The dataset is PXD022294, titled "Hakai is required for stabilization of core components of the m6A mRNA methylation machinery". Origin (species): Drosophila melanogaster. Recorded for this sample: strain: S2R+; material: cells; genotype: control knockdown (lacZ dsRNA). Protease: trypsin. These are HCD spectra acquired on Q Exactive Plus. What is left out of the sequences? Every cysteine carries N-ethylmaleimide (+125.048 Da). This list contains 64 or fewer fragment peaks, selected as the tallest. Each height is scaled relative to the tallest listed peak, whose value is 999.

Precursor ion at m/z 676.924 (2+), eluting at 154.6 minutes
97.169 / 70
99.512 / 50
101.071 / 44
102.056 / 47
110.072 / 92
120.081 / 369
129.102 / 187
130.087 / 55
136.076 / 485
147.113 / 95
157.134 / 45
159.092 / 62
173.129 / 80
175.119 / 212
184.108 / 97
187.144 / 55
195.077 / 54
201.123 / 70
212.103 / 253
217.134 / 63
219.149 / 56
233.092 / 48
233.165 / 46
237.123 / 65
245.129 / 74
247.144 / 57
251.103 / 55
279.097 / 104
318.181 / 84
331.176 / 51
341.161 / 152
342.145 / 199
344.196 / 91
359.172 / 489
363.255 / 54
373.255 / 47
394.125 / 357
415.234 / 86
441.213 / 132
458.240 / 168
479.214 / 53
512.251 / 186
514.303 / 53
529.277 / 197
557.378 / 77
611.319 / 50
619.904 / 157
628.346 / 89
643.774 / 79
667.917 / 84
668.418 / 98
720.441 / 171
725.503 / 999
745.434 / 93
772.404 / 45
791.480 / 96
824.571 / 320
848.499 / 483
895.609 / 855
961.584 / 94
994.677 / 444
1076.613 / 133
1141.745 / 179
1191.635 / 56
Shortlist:
1) NPFVAVPIVLKR [99%]
Mods: none
Chemical formula: C65H109N17O14
Monoisotopic mass: 1351.8340 Da
Bonds covered: 7 of 11
Protein's organism: Drosophila melanogaster
Neutral mass: 1351.833 Da
Residues the ladder does not order: P7-K11
Labelled peaks:
- y1, 175.12
- y6, 725.50
- y6²⁺, 363.26
- y7, 824.57
- y8, 895.61
- y9, 994.68
- y10, 1141.75
- y11²⁺, 619.90
- b2, 212.10
- b3, 359.17
- b4, 458.24
- b5, 529.28
- b6, 628.35
- b2-NH3, 195.08
- b3-H2O, 341.16
- b3-NH3, 342.15
- b4-NH3, 441.21
- b5-NH3, 512.25
- b6-NH3, 611.32
- a2, 184.11
- a3, 331.18
- p-H2O²⁺, 667.92
- p-NH3²⁺, 668.42
- int PF-CO, 217.13
- int FV-CO, 219.15
- int PF, 245.13
- int FV, 247.14
- int FVA, 318.18
- int PFV, 344.20
- int PFVA, 415.23
- int PFVAV, 514.30
- imm F, 120.08
Further peaks fit a co-eluting peptide: YDDLGAYAIVVR (2+), giving b2 279.10, y3 373.26, b3 394.13, y5 557.38, y6 720.44, y7 791.48, y8 848.50, y9 961.58, y10 1076.61, y11 1191.64